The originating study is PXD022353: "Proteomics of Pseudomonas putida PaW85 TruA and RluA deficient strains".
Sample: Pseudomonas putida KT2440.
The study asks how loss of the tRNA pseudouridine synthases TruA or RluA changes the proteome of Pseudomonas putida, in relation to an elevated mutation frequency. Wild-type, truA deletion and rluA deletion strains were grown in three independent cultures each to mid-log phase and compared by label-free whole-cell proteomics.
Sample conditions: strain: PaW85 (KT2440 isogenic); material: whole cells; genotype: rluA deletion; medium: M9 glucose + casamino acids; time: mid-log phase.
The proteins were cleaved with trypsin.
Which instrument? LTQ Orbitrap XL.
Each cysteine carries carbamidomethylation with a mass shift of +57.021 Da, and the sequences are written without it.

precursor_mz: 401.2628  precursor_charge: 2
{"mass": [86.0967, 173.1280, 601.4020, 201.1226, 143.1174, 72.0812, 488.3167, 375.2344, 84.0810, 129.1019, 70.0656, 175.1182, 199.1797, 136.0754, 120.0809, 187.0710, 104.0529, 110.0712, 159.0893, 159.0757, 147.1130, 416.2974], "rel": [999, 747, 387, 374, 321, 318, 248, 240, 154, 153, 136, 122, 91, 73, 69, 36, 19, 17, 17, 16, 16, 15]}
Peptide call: SLLIISR (prob. 80%); or SLLLISR (prob. 15%)
Precursor neutral mass: 800.511 Da
Assignments under the best match:
y1	175.12
y3	375.23
y4	488.32
y5	601.40
b2	201.12
a2	173.13
L/I immonium	86.10